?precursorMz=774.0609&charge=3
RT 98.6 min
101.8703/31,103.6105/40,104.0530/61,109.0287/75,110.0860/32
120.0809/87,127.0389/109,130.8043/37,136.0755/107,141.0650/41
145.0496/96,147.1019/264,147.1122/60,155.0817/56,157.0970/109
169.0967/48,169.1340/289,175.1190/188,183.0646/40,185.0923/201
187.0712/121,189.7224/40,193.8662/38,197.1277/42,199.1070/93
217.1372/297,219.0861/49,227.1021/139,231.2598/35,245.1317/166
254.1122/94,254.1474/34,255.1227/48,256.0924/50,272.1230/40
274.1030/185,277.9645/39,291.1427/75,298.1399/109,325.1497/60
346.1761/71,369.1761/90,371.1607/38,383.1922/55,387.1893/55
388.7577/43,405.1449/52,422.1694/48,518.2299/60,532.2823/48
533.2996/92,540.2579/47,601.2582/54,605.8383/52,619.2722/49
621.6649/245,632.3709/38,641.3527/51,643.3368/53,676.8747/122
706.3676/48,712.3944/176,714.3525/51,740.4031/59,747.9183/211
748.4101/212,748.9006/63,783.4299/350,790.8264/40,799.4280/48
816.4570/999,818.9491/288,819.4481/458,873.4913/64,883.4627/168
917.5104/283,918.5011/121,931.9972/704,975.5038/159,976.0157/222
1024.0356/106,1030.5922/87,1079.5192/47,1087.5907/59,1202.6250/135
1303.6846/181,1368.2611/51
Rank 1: ADSPSPEAAAAAAATAARPPGSGAVR
Reliability: confident
Not ruled out: none
Calculated mass: 2319.1567 Da; Precursor error: +1.8 ppm; Share of listed intensity explained: 36%; Protein: Nephrocystin 3-like N-terminal domain-containing protein (CHLRE_13g563700v5, A0A2K3CZ61); Position in protein: 85-110; Neutral mass: 2319.161 Da
Assigned peaks: 175.12 [y1], 740.40 [y8], 605.84 [y13^2+], 641.35 [y14^2+], 676.87 [y15^2+], 712.39 [y16^2+], 747.92 [y17^2+], 783.43 [y18^2+], 818.95 [y19^2+], 883.46 [y20^2+], 932.00 [y21^2+], 975.50 [y22^2+], 1024.04 [y23^2+], 187.07 [b2], 274.10 [b3], 371.16 [b4], 256.09 [b3-18], 254.11 [int. SPS-18], 272.12 [int. SPS], 298.14 [int. PEA], 369.18 [int. SPSP], 819.45 [y19^2+ isotope]

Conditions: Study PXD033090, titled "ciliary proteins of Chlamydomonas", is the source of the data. Sampled organism(s): Chlamydomonas reinhardtii. Cleavage enzyme: trypsin. Instrument and fragmentation method: Q Exactive HF, HCD.